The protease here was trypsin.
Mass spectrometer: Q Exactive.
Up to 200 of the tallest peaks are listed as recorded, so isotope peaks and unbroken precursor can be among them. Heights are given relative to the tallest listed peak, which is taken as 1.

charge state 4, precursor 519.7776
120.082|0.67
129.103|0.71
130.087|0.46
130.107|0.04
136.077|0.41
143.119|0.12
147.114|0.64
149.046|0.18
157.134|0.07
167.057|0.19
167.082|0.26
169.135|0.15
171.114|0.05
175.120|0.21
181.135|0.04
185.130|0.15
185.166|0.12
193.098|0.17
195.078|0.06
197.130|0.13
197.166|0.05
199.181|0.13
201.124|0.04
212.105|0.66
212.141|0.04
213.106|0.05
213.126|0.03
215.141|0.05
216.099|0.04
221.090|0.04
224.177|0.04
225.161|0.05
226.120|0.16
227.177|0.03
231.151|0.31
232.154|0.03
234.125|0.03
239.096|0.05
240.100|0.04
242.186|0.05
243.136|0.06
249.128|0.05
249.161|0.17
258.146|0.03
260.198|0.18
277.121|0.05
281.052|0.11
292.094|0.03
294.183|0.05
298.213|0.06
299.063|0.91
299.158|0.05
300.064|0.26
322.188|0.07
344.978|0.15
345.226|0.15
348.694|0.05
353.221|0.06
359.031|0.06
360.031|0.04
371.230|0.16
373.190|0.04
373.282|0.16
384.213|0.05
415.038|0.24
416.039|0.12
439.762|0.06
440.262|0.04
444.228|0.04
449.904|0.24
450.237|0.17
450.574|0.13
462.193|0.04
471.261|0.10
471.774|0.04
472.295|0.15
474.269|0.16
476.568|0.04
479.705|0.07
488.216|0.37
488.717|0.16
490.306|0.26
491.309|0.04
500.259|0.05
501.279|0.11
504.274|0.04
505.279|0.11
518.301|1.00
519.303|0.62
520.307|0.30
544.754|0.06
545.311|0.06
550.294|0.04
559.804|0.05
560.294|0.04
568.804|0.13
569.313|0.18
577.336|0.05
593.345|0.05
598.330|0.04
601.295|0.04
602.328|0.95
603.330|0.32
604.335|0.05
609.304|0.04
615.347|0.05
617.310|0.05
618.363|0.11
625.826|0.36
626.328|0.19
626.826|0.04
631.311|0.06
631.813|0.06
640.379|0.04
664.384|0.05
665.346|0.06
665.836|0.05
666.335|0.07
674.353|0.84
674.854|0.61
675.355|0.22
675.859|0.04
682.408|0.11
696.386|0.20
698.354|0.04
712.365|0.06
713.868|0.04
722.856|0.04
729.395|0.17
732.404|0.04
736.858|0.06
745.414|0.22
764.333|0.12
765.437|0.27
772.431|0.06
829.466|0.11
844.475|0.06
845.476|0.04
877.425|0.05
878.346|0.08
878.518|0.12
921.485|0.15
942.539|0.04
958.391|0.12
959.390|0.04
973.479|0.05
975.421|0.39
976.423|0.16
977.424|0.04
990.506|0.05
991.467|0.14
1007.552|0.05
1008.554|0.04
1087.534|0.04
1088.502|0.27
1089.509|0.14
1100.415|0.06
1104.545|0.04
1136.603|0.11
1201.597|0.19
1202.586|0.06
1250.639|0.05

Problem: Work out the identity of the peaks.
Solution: 147.11 is y1, 260.20 is y2, 373.28 is y3, 878.52 is y7, 439.76 is y7^2, 1007.55 is y8, 504.27 is y8^2, 1136.60 is y9, 568.80 is y9^2, 1250.64 is y10, 625.83 is y10^2, 674.35 is y11^2, 449.90 is y11^3, 242.19 is b2, 371.23 is b3, 615.35 is b5, 729.40 is b6, 129.10 is y1-18, 130.09 is y1-17, 559.80 is y9-18^2, 560.29 is y9-17^2, 617.31 is y10-17^2, 665.35 is y11-18^2, 665.84 is y11-17^2, 722.86 is y12-17^2, 224.18 is b2-18, 225.16 is b2-17, 353.22 is b3-18, 501.28 is b4-17, 598.33 is b5-17, 712.37 is b6-17, 488.22 is internal EFPN, 120.08 is F immonium, 130.11 is y1-18 M+1, 440.26 is y7^2 M+1, 450.24 is y11^3 M+1, 450.57 is y11^3 M+2, 626.33 is y10^2 M+1, 626.83 is y10^2 M+2, 666.34 is y11-17^2 M+1, 674.85 is y11^2 M+1, 675.36 is y11^2 M+2, 675.86 is y11^2 M+3, 1008.55 is y8 M+1

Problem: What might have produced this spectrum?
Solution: KIEFPNPNEESRFDILK
Probability: 99%

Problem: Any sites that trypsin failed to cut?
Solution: Uncut after K1 and R12; total 2.

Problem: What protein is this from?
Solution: 26S proteasome regulatory subunit 8 homolog A (RPT6A, Q9C5U3), residues 327 to 343 (not unique: other genes encoding it, 2).

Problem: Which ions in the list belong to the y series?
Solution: y1, y2, y3, y7, y8, y9, y10 and y11.

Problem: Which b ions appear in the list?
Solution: b2, b3, b5 and b6.